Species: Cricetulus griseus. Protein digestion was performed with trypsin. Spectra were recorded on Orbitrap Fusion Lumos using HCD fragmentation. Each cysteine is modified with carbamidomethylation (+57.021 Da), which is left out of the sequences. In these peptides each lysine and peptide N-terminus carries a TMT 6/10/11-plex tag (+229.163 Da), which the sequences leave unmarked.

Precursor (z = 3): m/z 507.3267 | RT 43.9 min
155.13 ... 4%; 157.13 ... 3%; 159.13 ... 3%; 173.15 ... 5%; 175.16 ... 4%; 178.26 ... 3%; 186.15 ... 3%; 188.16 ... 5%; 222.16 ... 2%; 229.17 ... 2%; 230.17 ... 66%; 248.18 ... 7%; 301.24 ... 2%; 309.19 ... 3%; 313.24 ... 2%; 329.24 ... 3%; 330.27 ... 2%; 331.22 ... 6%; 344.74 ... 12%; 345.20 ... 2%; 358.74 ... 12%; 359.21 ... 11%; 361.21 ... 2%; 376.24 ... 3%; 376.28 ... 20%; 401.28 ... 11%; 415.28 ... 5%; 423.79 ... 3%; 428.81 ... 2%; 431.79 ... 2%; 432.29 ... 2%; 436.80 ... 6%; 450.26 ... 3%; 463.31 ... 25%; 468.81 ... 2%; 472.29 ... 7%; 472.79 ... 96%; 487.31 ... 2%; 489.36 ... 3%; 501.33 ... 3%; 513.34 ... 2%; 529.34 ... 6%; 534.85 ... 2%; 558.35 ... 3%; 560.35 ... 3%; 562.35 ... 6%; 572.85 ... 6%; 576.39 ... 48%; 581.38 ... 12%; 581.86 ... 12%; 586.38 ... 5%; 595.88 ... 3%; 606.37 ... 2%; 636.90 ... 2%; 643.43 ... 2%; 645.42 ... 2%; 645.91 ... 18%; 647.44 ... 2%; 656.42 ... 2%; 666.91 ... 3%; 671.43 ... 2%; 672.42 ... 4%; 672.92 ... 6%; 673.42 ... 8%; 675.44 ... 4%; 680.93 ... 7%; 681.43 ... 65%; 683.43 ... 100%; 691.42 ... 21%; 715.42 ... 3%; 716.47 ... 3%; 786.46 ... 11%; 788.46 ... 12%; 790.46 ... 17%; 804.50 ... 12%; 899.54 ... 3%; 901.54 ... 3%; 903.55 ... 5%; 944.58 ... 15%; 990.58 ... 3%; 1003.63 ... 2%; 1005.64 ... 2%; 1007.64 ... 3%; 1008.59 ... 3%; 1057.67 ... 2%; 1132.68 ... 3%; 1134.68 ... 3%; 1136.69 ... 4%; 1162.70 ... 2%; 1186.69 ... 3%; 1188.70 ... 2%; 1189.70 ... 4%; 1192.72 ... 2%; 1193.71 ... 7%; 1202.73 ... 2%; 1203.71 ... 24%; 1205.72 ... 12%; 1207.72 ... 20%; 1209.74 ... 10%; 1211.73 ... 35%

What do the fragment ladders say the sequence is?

With a charge of 3+, the precursor at m/z 507.3267 amounts to 1518.958 Da as a neutral molecule.

y-ion series, C-terminus onward, starting at 19.018 (water plus a proton):
y1 376.28: +357.26 = K(+229.16)
y2 463.31: +87.03 = S
y3 576.39: +113.08 = L/I
y4 691.42: +115.03 = D
y5 804.50: +113.08 = L/I
Subtracting the last y ion from MH+: 715.47 = a gap that may be E + K(+229.16), after taking off the terminal +229.16 (this step gives no order)

Start at 1.007 (a proton) and follow the b series from the N-terminus:
b1 359.21: +358.20 = E with the terminal +229.16
b2 716.47: +357.26 = K(+229.16)
b4 944.58: +228.11 = a gap that may be D + L/I, or E + V, or M + P (this step gives no order)
b5 1057.67: +113.09 = L/I
From: last b ion; to: whole peptide (MH+ - H2O); difference: 444.28 = a gap that may be K(+229.16) + S (this step gives no order)

Calculated mass 1518.959 Da; matched peptide EKIDISK. The mass differences alone cannot distinguish L from I.

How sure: 99%
Peak annotations: intact tag at 230.17 | a_1 at 331.22 | b_2^2 at 358.74 | b_1 at 359.21 | y_1 at 376.28 | b_3^2 at 415.28 | y_2 at 463.31 | b_4^2 at 472.79 | p-18^3 at 501.33 | b_5^2 at 529.34 | b_6^2 at 572.85 | y_3 at 576.39 | y_6^2 at 581.38 | int(KID) at 586.38 | y_4 at 691.42 | b_2 at 716.47 | y_5 at 804.50 | b_4 at 944.58 | b_5 at 1057.67